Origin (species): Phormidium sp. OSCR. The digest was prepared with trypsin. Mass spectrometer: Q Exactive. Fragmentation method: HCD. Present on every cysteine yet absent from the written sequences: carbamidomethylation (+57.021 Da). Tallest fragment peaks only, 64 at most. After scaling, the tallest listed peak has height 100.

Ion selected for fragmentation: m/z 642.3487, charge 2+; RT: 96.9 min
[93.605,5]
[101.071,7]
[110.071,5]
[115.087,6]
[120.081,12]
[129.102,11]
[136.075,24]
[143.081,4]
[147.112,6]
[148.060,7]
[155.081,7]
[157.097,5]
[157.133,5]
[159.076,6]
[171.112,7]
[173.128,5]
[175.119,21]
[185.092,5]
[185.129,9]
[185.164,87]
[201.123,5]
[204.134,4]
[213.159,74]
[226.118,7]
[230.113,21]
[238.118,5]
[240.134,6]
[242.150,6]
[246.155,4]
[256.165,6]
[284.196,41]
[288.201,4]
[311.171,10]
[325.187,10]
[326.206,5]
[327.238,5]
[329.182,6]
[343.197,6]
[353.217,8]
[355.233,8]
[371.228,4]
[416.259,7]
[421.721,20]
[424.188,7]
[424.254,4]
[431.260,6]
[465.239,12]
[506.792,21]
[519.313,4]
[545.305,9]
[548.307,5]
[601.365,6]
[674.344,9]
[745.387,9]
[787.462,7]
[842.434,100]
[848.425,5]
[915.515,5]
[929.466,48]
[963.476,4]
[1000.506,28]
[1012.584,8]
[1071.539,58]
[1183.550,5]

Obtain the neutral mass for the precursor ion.
1282.683 Da [(m/z − 1.00728) × 2].

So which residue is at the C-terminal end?
R = arginine.

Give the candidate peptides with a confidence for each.
#1 VLAASPAEEAGLR (secure)

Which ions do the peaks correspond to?
175.119 = y1; 288.201 = y2; 416.259 = y4; 545.305 = y5; 674.344 = y6; 745.387 = y7; 842.434 = y8; 421.721 = y8²⁺; 929.466 = y9; 465.239 = y9²⁺; 1000.506 = y10; 1071.539 = y11; 213.159 = b2; 284.196 = b3; 355.233 = b4; 424.254 = b5-H2O; 185.164 = a2; 327.238 = a4; 115.087 = internal-AA-CO; 143.081 = internal-AA; 157.097 = internal-SP-CO; 157.133 = internal-LA-CO; 159.076 = internal-AS; 171.112 = internal-GL; 185.092 = internal-SP; 185.129 = internal-LA; 230.113 = internal-AAS; 242.150 = internal-AGL; 256.165 = internal-LAA; 343.197 = internal-LAAS

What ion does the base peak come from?
Identity of m/z 842.434: y8 - the last 8 residues (PAEEAGLR), charge 1+.

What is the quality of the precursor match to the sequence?
Since the calculated m/z is 642.3513, the error works out to -4.1 ppm.

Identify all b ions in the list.
b2, b3 and b4.